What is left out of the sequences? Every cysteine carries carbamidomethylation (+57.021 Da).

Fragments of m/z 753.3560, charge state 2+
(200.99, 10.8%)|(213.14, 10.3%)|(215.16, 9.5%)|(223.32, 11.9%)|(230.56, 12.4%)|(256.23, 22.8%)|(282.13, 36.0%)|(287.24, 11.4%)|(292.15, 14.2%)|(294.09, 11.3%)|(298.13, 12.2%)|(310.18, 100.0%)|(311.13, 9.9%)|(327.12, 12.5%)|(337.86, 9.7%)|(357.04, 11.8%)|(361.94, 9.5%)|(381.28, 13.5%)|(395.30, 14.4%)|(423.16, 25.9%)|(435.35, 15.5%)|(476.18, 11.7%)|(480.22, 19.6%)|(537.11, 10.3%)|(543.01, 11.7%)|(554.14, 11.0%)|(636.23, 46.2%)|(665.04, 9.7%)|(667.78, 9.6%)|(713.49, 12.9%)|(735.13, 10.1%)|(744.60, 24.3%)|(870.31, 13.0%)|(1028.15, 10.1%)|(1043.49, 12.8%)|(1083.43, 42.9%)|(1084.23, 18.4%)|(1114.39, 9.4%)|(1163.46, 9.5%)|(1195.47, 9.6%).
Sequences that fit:
  N[+0.9840]GHIGFNEPGTSFK - strong, 90%
Precursor error: +1.9 ppm
Matched intensity: 56%
Protein match: Glucosamine-6-phosphate deaminase 1 (nagB, O35000)
Protein positions: 136-149
Protein's organism: Bacillus subtilis
Order not fixed by the main ion series: N1-G2, F6-E8, P9-T11, F13-K14
Fragment annotation: a3 = 282.13 | b3-18 = 292.15 | y2 = 294.09 | b3 = 310.18 | y3 = 381.28 | b4 = 423.16 | b5 = 480.22 | y6 = 636.23 | y12^2 = 667.78 | precursor-18^2 = 744.60 | b8 = 870.31 | y10 = 1083.43 | y10 iso1 = 1084.23 | b12-17 = 1195.47

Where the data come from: Source species: Bacillus subtilis subsp. subtilis NCIB 3610 = ATCC 6051 = DSM 10. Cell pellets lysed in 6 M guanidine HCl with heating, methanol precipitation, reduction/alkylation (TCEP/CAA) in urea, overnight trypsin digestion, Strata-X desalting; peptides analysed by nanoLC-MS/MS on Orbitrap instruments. Recorded for this sample: strain: NCIB 3610; material: pellicle biofilm cells; time: 32 h. The proteins underwent trypsin digestion. Fragmentation by HCD. Fragment tolerance: 0.5 m/z.